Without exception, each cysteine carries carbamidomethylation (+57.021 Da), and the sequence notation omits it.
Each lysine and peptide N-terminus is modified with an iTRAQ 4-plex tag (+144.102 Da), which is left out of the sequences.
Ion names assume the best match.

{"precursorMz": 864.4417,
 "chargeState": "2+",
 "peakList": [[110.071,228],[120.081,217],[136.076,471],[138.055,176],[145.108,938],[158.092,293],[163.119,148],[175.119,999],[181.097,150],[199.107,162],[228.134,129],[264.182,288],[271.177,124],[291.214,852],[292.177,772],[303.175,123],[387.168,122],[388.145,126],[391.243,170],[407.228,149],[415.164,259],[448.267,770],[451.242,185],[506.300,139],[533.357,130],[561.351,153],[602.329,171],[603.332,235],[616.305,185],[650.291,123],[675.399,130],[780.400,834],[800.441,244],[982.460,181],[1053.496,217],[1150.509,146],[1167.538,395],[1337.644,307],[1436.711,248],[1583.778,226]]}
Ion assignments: 175.119 is y_1; 303.175 is y_3; 780.400 is y_7; 982.460 is y_9; 1053.496 is y_10; 1167.538 is y_11; 1337.644 is y_13; 1436.711 is y_14; 292.177 is b_1; 391.243 is b_2; 448.267 is b_3; 561.351 is b_4; 675.399 is b_5; 158.092 is y_1-17; 650.291 is y_6-17; 1150.509 is y_11-17; 264.182 is a_1; 533.357 is a_4; 228.134 is int IN; 388.145 is int NASD; 120.081 is immonium F; 136.076 is immonium Y; 145.108 is intact tag
Proposed peptides:
  FVGINASDINYSAGR, probability 99%
Modifications: only the fixed ones | Molecular formula: C73[13C]3H118N21[15N]O24 | Mass error: -4.2 ppm | Matched intensity: 68% | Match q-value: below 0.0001 | Protein: Prostaglandin reductase-3 (Ptgr3, Q8BGC4) | Neutral mass: 1726.869 Da | Residues the ladder does not order: S7-D8, I9-S12, A13-G14

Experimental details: Origin (species): Mus musculus. Recorded for this sample: material: sperm; itraq mix: Cmtm4 knockout and wild type. The sample was digested using trypsin. Source instrument: Q Exactive.